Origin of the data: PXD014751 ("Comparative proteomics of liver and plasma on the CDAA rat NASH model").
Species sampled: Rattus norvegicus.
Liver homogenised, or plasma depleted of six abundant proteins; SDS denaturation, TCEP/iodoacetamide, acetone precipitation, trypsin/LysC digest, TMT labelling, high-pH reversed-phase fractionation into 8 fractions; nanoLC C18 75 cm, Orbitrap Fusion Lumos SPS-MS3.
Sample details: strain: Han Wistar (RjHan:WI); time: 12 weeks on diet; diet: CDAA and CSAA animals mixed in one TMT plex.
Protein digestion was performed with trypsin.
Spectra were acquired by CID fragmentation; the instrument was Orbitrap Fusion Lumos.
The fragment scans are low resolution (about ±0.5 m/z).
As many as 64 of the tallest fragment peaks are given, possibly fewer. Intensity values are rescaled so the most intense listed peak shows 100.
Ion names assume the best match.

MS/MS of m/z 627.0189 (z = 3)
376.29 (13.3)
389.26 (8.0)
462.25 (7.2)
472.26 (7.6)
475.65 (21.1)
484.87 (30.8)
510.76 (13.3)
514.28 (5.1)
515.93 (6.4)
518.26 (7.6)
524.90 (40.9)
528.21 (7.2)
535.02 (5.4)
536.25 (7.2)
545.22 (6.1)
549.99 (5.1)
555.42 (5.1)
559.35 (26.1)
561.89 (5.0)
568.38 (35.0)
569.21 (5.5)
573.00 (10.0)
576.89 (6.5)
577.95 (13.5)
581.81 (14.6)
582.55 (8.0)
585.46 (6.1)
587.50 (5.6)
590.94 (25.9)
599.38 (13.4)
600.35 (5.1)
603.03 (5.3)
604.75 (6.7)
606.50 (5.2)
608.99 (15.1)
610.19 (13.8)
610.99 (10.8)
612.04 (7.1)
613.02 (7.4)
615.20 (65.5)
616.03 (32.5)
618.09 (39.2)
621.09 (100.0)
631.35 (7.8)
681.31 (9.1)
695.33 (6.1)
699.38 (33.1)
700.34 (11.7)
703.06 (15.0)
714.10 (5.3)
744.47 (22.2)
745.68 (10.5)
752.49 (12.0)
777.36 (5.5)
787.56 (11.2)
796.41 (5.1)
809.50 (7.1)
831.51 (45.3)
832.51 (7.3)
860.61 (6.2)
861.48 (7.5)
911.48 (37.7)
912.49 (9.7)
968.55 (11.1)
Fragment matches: 389.26 y(3), 472.26 b(2), 484.87 y(8)++, 518.26 y(4), 524.90 b(7)++, 559.35 b(8)-H2O++, 568.38 b(8)++, 585.46 b(3), 590.94 y(10)++, 621.09 precursor-H2O+++, 631.35 y(5), 681.31 b(10)++ or b(4)-H2O, 699.38 b(4), 700.34 b(4) iso1, 744.47 y(6), 787.56 b(12)-H2O++, 831.51 y(7), 832.51 y(7) iso1, 911.48 b(6), 912.49 b(6) iso1, 968.55 y(8)
Peptide call: (tmt)-LEINPDHSIIETLR
Match confidence: 0.99
Modified residues: a TMT 6/10/11-plex tag on the N-terminus
Elemental formula: C80[13C]4H140N21[15N]O26
Calculated monoisotopic mass: 1878.0414 Da
Precursor mass error: -3.5 ppm
Matched intensity: 51%
Measured neutral mass: 1878.035 Da
Residues whose order the peaks leave open: L1-E2, P5-D6, T12-R14